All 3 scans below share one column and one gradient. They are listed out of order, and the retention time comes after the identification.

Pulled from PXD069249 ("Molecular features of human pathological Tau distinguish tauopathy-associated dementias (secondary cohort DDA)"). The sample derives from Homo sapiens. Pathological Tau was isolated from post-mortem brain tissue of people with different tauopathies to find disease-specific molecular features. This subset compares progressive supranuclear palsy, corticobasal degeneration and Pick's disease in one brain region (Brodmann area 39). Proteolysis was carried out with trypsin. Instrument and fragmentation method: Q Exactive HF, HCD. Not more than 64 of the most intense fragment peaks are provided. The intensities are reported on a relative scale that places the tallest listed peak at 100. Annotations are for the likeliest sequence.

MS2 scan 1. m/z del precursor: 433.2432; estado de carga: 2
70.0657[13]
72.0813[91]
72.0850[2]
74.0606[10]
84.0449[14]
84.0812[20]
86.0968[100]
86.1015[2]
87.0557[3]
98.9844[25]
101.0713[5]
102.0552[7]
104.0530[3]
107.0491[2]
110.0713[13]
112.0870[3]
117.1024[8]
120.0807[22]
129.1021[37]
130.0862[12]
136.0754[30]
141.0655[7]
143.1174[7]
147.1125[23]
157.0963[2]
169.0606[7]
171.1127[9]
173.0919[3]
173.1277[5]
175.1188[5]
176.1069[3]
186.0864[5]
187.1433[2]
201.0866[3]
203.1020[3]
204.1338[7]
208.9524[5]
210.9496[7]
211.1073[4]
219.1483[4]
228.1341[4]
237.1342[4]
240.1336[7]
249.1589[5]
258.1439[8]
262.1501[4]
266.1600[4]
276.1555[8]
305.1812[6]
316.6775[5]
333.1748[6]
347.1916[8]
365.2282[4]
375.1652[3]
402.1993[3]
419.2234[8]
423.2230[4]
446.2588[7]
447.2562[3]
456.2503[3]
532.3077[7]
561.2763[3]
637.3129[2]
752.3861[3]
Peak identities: 147.1125 [y1 +K], 204.1338 [y2 +G], 305.1812 [y3 +T], 419.2234 [y4 +N], 532.3077 [y5 +I], 752.3861 [y7 +GY], 171.1127 [b2 +LG], 447.2562 [b4 +YI], 129.1021 [y1-H2O], 130.0862 [y1-NH3], 402.1993 [y4-NH3], 258.1439 [y5-NH3^2], 143.1174 [a2], 74.0606 [T immonium], 84.0812 [K-NH3 immonium], 86.0968 [L/I immonium], 87.0557 [N immonium], 136.0754 [Y immonium]
Ranked matches:
1. LGYINTGK, probability 99%
Recorded at 34.7 min

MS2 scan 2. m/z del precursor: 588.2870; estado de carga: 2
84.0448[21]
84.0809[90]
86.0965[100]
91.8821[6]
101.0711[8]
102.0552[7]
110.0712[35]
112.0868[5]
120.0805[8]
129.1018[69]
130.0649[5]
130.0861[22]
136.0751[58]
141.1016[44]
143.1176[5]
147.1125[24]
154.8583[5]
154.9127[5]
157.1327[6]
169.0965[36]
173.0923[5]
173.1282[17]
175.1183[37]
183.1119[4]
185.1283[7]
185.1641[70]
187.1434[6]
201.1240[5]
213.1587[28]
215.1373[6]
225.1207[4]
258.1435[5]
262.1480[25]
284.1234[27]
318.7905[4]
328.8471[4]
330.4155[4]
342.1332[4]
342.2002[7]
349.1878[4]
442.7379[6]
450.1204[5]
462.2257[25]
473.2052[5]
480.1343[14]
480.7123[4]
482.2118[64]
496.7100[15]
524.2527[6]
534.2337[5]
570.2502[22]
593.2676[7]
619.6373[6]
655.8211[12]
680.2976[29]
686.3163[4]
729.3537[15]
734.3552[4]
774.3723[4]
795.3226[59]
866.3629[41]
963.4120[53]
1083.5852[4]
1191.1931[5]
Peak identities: 175.1183 [y1 +R], 262.1480 [y2 +S], 462.2257 [y4 +AE], 593.2676 [y5 +M], 680.2976 [y6 +S], 795.3226 [y7 +N[Deamidated]], 866.3629 [y8 +A], 963.4120 [y9 +P], 482.2118 [y9^2], 213.1587 [b2 +VL], 473.2052 [y9-H2O^2], 185.1641 [a2], 141.1016 [internal PA-CO], 169.0965 [internal PA], 284.1234 [internal PAN[Deamidated]], 84.0448 [E-H2O immonium], 86.0965 [L/I immonium], 102.0552 [E immonium], 112.0868 [R-NH3 immonium]
Ranked matches:
1. VLPAN[Deamidated]SMAESR, probability 99%
Recorded at 39.6 min

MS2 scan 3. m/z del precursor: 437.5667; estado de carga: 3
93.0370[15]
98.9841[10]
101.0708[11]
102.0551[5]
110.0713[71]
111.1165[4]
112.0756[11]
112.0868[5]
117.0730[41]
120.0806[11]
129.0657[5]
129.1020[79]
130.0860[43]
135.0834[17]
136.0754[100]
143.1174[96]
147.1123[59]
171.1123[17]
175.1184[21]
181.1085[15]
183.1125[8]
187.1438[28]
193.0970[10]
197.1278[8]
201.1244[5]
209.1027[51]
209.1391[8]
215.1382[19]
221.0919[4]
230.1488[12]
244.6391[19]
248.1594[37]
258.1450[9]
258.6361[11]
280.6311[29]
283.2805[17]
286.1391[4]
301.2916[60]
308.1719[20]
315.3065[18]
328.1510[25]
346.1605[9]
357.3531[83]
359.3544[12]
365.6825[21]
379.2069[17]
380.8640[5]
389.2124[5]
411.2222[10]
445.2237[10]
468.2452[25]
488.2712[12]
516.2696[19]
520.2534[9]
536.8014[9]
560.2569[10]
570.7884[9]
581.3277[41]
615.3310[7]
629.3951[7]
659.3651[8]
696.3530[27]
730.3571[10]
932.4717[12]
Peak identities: 147.1123 [y1 +K], 248.1594 [y2 +T], 411.2222 [y3 +Y], 468.2452 [y4 +G], 581.3277 [y5 +L], 696.3530 [y6 +N[Deamidated]], 932.4717 [y8 +HV], 570.7884 [y10^2 +HA], 380.8640 [y10^3], 171.1123 [b2 +AV], 308.1719 [b3 +H], 379.2069 [b4 +A], 516.2696 [b5 +H], 258.6361 [b5^2], 615.3310 [b6 +V], 730.3571 [b7 +N[Deamidated]], 365.6825 [b7^2], 129.1020 [y1-H2O], 130.0860 [y1-NH3], 230.1488 [y2-H2O], 389.2124 [y7-H2O^2], 143.1174 [a2], 488.2712 [a5], 181.1085 [internal HA-CO], 193.0970 [internal GY-CO], 209.1027 [internal HA], 221.0919 [internal GY], 286.1391 [internal N[Deamidated]LG], 346.1605 [internal HAH], 110.0713 [H immonium], 136.0754 [Y immonium]
Ranked matches:
1. AVHAHVN[Deamidated]LGYTK, probability 99%
Recorded at 32.4 min